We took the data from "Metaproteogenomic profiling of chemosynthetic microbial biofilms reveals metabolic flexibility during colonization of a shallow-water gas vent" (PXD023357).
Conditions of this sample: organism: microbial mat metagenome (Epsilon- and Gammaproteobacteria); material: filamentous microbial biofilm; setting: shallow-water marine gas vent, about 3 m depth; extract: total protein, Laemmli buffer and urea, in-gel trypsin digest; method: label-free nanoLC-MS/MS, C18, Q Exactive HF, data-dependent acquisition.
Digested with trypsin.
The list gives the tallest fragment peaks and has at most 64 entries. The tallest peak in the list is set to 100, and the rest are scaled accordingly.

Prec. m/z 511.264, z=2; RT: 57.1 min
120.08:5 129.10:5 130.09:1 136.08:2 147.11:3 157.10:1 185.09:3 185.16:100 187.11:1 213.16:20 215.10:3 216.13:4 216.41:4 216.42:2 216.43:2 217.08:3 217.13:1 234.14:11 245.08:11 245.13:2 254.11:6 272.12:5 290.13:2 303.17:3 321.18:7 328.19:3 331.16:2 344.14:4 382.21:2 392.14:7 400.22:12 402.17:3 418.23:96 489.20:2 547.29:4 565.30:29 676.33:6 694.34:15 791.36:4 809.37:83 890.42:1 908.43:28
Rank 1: IVDEFPSSK (prob. 0.99)
PTMs: none; Bond coverage: 8 of 8; Stretches of unproven order: none
Identified fragments:
120.08 5 Imm-F
129.10 5 y1-H2O
130.09 1 y1-NH3
136.08 2 ?
147.11 3 y1
157.10 1 internal-PS-CO
185.09 3 internal-PS
185.16 100 a2
187.11 1 internal-VD-CO
213.16 20 b2
215.10 3 internal-VD
216.13 4 y2-H2O
216.41 4 ?
216.42 2 ?
216.43 2 ?
217.08 3 internal-DE-CO
217.13 1 internal-FP-CO
234.14 11 y2
245.08 11 internal-DE
245.13 2 internal-FP
254.11 6 internal-PSS-H2O
272.12 5 internal-PSS
290.13 2 ?
303.17 3 y3-H2O
321.18 7 y3
328.19 3 b3
331.16 2 ?
344.14 4 internal-VDE
382.21 2 ?
392.14 7 internal-DEF
400.22 12 y4-H2O
402.17 3 ?
418.23 96 y4
489.20 2 internal-DEFP
547.29 4 y5-H2O
565.30 29 y5
676.33 6 y6-H2O
694.34 15 y6
791.36 4 y7-H2O
809.37 83 y7
890.42 1 y8-H2O
908.43 28 y8